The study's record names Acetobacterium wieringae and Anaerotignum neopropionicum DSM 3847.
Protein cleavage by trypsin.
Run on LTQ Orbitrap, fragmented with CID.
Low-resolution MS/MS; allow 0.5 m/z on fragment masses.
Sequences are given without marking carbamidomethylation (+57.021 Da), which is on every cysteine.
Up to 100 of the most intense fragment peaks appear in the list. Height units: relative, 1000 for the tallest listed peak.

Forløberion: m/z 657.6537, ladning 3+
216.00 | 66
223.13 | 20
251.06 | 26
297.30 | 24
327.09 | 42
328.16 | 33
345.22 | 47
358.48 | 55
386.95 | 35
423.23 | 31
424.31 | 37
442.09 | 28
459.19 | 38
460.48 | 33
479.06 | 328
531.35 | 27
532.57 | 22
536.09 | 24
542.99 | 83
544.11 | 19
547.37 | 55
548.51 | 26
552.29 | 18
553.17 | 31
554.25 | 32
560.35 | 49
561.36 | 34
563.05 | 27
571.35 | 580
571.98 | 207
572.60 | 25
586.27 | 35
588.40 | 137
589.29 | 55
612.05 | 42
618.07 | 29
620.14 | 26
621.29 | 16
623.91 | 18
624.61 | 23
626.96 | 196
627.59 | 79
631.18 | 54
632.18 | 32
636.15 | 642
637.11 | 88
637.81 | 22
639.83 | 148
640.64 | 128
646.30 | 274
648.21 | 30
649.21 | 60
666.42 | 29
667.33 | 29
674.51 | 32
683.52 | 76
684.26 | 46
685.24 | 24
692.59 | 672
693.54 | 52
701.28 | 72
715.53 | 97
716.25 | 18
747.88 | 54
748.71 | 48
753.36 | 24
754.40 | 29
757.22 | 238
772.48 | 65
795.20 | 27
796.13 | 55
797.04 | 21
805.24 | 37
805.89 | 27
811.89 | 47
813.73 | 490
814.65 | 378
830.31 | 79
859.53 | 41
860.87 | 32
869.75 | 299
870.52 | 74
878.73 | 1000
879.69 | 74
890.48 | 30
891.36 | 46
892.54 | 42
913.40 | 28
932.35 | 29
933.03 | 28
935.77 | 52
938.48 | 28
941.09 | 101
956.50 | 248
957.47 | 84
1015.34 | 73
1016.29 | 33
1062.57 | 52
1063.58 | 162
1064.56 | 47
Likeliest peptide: TNENEIEGKPSGPASAQNK
Match confidence: firm
Modifications: none
Formula: C80H131N25O33
Precursor mass error: +2.6 ppm
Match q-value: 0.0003
From protein: Protein translocase subunit SecA (secA, A0A1F2PM99)
Residues: 797-815
Organism: Acetobacterium wieringae
Observed mass: 1969.939 Da
Order not shown by the fragments: T1-N2, P13-A14, S15-K19
Matched peaks: 345.22 is b(3); 459.19 is b(4); 479.06 is y(10)^2+; 542.99 is y(11)^2+; 547.37 is y(5); 548.51 is y(5) 13C; 571.35 is y(12)^2+; 588.40 is b(5); 589.29 is b(5) 13C; 626.96 is y(13)-18^2+; 636.15 is y(13)^2+; 692.59 is y(14)^2+; 715.53 is y(7); 757.22 is y(15)^2+; 772.48 is y(8); 813.73 is y(16)^2+; 859.53 is y(9); 869.75 is y(17)-18^2+; 878.73 is y(17)^2+; 956.50 is y(10); 957.47 is y(10) 13C